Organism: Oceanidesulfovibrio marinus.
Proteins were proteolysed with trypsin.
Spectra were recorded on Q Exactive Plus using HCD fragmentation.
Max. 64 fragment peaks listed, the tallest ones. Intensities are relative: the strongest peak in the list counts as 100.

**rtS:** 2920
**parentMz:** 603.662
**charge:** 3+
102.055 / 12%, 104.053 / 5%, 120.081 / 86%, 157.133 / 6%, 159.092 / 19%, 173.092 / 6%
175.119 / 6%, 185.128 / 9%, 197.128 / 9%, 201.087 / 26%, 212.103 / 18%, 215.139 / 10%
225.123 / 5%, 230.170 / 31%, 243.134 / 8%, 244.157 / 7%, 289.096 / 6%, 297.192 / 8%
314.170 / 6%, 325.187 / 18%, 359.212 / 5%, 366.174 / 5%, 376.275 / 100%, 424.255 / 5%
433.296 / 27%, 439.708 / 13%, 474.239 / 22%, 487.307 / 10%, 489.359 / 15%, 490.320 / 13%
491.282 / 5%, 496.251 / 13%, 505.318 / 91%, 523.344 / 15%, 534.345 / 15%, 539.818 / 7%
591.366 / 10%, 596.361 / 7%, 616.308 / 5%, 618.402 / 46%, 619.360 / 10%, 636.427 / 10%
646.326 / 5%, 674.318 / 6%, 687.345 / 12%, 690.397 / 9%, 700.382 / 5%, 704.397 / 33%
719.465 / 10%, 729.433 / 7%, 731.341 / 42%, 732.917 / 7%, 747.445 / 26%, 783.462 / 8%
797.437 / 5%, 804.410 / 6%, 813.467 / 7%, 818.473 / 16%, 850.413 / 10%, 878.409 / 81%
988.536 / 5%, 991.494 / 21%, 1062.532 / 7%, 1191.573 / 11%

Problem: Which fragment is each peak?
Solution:
376.28,y1
505.32,y2
618.40,y3
747.45,y4
539.82,y7^2
359.21,b1
474.24,b2
674.32,b4
731.34,b5
878.41,b6
991.49,b7
1062.53,b8
1191.57,b9
487.31,y2-H2O
244.16,y2-H2O^2
729.43,y4-H2O
646.33,a4
850.41,a6
157.13,LA-CO internal
173.09,EA-CO internal
185.13,LA internal
201.09,EA internal
215.14,EL-CO internal
225.12,EL-H2O internal
243.13,EL internal
314.17,LAE internal
102.06,immonium E
120.08,immonium F
230.17,cleaved tag

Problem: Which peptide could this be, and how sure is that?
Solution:
1. (+229.16)-EN(+0.98)EAGFLAELEK(+229.16) [99%]

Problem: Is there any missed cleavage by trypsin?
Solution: No site was missed.